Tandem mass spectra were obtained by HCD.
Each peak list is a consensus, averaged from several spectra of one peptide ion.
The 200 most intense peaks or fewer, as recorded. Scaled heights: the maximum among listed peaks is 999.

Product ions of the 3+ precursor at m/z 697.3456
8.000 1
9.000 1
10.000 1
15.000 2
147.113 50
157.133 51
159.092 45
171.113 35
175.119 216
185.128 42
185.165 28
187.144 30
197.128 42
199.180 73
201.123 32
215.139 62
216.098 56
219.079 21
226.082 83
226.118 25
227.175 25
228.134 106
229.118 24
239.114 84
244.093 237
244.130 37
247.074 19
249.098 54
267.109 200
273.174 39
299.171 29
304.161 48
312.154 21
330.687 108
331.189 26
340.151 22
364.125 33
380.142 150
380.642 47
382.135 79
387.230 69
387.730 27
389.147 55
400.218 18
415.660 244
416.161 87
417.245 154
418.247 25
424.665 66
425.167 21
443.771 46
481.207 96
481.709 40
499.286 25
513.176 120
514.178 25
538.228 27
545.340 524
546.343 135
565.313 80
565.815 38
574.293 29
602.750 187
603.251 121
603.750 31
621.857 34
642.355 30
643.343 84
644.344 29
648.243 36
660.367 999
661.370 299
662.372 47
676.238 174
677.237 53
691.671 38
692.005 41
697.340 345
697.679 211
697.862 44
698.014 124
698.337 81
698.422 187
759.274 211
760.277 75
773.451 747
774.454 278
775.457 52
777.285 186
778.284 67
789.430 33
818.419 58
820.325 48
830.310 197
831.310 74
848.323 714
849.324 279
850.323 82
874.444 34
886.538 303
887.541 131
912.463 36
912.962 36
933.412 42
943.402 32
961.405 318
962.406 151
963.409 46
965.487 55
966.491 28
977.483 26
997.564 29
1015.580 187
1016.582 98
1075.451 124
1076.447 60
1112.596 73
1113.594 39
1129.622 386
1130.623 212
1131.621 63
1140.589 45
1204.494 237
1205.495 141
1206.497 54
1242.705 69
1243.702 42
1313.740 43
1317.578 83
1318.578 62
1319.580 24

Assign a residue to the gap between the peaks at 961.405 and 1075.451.
The two peaks differ by 114.046; this matches asparagine (N), residue mass 114.043.

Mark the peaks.
157.13: internal AI-CO
175.12: y1
185.13: internal AI
199.18: internal LI-CO
201.12: internal IN[Deamidated]-CO
216.10: internal NE-CO
219.08: internal DM-CO
226.08: internal NE-H2O
227.18: internal LI
228.13: internal IN
229.12: internal IN[Deamidated]
239.11: a2
244.09: internal NE
244.13: internal N[Deamidated]K
247.07: internal DM
249.10: b2-H2O
267.11: b2
273.17: y4^2+
299.17: internal AIN
304.16: y2
330.69: y5^2+
331.19: y5^2+ isotope
364.13: b3-H2O
380.14: b6-H2O^2+
380.64: b6-H2O^2+ isotope
382.14: b3
387.23: y6^2+
387.73: y6^2+ isotope
389.15: b6^2+
400.22: y3-NH3
415.66: b7-H2O^2+
416.16: b7-H2O^2+ isotope
417.25: y3
418.25: y3 isotope
424.67: b7^2+
425.17: b7^2+ isotope
443.77: y7^2+
481.21: b8^2+
481.71: b8^2+ isotope
499.29: y8-H2O^2+
513.18: b4
514.18: b4 isotope
538.23: b9^2+
545.34: y4
546.34: y4 isotope
565.31: y9^2+
565.82: y9^2+ isotope
602.75: b10^2+
603.25: b10^2+ isotope
603.75: b10^2+ 2nd isotope
621.86: y10^2+
642.36: y5-H2O
643.34: y5-NH3
644.34: y5-NH3 isotope
648.24: a5
660.37: y5
661.37: y5 isotope
662.37: y5 2nd isotope
676.24: b5
677.24: b5 isotope
691.67: precursor-NH3^3+
692.01: precursor-NH3^3+ isotope
697.34: precursor^3+
697.68: precursor^3+ isotope
698.01: precursor^3+ 2nd isotope
698.34: precursor^3+ 3rd isotope
759.27: b6-H2O
760.28: b6-H2O isotope
773.45: y6
774.45: y6 isotope
775.46: y6 2nd isotope
777.29: b6
778.28: b6 isotope
789.43: y13^2+
820.33: a7
830.31: b7-H2O
831.31: b7-H2O isotope
848.32: b7
849.32: b7 isotope
850.32: b7 2nd isotope
886.54: y7
887.54: y7 isotope
912.46: y15^2+
912.96: y15^2+ isotope
933.41: a8
943.40: b8-H2O
961.41: b8
962.41: b8 isotope
963.41: b8 2nd isotope
997.56: y8-H2O
1015.58: y8
1016.58: y8 isotope
1075.45: b9
1076.45: b9 isotope
1112.60: y9-NH3
1113.59: y9-NH3 isotope
1129.62: y9
1130.62: y9 isotope
1131.62: y9 2nd isotope
1204.49: b10
1205.50: b10 isotope
1206.50: b10 2nd isotope
1242.71: y10
1243.70: y10 isotope
1313.74: y11
1317.58: b11
1318.58: b11 isotope
1319.58: b11 2nd isotope

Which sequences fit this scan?
HEDMYTAINELIN[Deamidated]KLER
Confidence in the match: high
Alternative assignments: -